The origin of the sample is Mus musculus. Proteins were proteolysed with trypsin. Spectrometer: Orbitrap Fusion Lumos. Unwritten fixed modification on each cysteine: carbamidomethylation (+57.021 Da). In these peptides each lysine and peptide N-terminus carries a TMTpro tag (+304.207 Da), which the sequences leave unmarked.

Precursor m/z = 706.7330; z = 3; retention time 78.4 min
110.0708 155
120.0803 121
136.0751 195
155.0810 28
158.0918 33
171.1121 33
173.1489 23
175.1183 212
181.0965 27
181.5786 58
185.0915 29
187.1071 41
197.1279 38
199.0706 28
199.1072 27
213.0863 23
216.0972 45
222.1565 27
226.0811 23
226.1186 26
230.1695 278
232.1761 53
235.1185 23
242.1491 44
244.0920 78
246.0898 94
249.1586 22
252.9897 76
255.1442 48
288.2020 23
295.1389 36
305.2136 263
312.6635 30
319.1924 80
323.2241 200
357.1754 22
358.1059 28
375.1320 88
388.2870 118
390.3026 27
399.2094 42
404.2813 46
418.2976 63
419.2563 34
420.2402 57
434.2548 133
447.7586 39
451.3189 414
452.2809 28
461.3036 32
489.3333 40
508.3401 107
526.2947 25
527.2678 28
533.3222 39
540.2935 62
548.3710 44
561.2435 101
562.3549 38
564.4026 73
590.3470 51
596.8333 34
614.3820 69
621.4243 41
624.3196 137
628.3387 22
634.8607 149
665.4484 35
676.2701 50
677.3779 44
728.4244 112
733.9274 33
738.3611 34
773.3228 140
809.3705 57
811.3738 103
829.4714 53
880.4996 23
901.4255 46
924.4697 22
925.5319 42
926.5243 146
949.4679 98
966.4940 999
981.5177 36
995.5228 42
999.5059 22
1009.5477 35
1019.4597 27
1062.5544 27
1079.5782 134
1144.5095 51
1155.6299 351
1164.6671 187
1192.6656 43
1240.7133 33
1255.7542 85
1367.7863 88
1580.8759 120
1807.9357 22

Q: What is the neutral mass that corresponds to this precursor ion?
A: 2117.177 Da, which is the difference m/z − 1.00728 multiplied by 3.

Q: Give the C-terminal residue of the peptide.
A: It is lysine (K).

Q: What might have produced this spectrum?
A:
1) FRNEDIIPTNYK, 99%

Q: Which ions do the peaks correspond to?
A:
mz,ion
451.32,y1
614.38,y2
728.42,y3
829.47,y4
926.52,y5
452.28,b1
966.49,b5
1079.58,b6
540.29,b6^2
1192.67,b7
596.83,b7^2
949.47,b5-17
1062.55,b6-17
1164.67,a7
120.08,imm. F
136.08,imm. Y
305.21,intact tag

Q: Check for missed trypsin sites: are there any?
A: 1 skipped, after R2.

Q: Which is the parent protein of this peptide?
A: Peroxisomal membrane protein PMP34 (Slc25a17, O70579), residues 136 to 147.

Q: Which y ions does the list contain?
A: y1, y2, y3, y4 and y5.

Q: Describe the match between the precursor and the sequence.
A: Computed m/z 706.7328, giving +0.3 ppm error.